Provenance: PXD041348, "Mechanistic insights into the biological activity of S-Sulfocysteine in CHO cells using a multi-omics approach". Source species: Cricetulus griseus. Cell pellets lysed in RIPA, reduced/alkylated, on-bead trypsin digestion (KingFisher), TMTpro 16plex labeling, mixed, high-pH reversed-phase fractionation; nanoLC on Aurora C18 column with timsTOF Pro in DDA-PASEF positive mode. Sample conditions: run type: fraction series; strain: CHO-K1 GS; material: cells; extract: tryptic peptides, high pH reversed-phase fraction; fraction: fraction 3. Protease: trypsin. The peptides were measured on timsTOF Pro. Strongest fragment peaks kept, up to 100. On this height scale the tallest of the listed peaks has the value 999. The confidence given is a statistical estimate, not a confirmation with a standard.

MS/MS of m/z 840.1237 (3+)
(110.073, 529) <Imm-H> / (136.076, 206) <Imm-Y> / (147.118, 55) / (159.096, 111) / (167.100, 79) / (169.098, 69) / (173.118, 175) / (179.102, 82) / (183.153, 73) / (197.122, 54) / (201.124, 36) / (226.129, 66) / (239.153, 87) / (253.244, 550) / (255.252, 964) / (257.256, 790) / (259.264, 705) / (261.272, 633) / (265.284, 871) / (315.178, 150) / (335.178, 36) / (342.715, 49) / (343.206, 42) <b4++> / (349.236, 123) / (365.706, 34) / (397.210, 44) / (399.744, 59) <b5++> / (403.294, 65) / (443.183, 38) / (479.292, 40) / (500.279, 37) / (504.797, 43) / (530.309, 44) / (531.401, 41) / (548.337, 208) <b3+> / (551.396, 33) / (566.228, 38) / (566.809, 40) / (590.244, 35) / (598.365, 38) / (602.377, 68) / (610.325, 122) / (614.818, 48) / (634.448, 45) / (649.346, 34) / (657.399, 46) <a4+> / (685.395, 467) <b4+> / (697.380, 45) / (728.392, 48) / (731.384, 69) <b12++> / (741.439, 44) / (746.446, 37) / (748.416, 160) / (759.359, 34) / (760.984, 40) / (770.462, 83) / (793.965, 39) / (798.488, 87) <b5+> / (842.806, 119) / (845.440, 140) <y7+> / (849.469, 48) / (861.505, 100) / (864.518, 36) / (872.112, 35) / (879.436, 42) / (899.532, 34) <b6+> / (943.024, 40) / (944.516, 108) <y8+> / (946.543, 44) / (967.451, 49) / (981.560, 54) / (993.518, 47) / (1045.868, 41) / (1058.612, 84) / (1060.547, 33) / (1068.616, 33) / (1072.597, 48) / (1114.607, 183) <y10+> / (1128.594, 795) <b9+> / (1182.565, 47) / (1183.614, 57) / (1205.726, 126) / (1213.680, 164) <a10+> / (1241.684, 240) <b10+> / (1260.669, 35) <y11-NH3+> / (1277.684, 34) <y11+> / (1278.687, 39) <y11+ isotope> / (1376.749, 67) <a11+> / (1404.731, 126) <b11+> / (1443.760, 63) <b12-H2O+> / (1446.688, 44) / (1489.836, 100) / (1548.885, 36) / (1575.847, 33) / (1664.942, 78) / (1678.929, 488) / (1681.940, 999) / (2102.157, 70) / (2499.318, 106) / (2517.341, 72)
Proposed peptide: [TMTpro]-VGSHITGGDIYGIVNENSLIR
Estimated confidence: secure
Also possible: none in contention
Mods: a TMTpro tag on the N-terminus | Formula: C104[13C]7H181N29[15N]2O35 | Precursor mass error: -0.8 ppm | Matched intensity: 27% | Cleavages seen: 10 of 20 | Source protein: V-type proton ATPase catalytic subunit A (Atp6v1a, G3H066) | Position in protein: 143-163 | Order not fixed by the main ion series: V1-S3, G7-D9, N15-R21